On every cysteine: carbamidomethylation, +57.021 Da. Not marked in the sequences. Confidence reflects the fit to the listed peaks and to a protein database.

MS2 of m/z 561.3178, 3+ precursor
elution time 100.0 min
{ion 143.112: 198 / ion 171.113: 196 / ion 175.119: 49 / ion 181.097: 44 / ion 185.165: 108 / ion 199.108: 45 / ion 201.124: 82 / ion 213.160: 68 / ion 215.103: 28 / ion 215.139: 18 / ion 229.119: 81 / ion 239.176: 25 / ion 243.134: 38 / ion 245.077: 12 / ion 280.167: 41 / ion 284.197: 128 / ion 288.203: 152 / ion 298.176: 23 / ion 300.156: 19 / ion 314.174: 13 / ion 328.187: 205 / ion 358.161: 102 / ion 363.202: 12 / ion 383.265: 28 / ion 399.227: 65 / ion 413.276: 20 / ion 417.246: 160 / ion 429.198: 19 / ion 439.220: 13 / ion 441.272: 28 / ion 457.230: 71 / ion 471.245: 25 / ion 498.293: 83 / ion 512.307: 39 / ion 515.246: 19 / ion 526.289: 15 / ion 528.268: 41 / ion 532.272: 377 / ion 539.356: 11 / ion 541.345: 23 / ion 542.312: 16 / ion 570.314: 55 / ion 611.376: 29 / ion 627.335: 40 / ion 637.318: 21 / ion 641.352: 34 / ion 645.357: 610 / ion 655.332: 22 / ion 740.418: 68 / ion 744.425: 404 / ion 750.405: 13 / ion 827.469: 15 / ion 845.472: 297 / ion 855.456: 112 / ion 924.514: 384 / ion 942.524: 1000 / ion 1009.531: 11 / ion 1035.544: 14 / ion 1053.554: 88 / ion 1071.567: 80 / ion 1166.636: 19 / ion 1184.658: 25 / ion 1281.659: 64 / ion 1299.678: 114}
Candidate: AVIVDLEPTVIDEIR
Probability correct: 99%
Runners-up: none
Mods: none
Chemical formula: C75H128N18O25
Matched peaks: b2+ (171.113), y1+ (175.119), internal PT-H2O (181.097), internal VI-CO (185.165), internal PT (199.108), internal TV (201.124), internal VI (213.160), internal VD (215.103), internal LE-CO (215.139), internal DL (229.119), internal LE (243.134), internal DE (245.077), internal PTV-H2O (280.167), b3+ (284.197), y2+ (288.203), internal PTV (298.176), y5-H2O++ (314.174), internal IVD (328.187), internal DLE (358.161), b4+ (383.265), y3+ (417.246), internal IVDL (441.272), internal VDLE (457.230), internal IDEI (471.245), b5+ (498.293), y4-NH3+ (515.246), internal PTVID (526.289), y4+ (532.272), b6+ (611.376), y5+ (645.357), internal PTVIDE (655.332), b7+ (740.418), y6+ (744.425), y7-H2O+ (827.469), y7+ (845.472), y8-H2O+ (924.514), y8+ (942.524), y9-H2O+ (1053.554), y9+ (1071.567), y10-H2O+ (1166.636), y10+ (1184.658), y11-H2O+ (1281.659), y11+ (1299.678)

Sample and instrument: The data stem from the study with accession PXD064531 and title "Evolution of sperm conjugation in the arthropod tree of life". Sample details: organism: Cuerna striata; material: spermatostyles (pooled from several males); extract: SDS-PAGE gel slice, in-gel tryptic digest; fraction: gel slice 3. The protease used was trypsin. Instrument used: Orbitrap Fusion Lumos.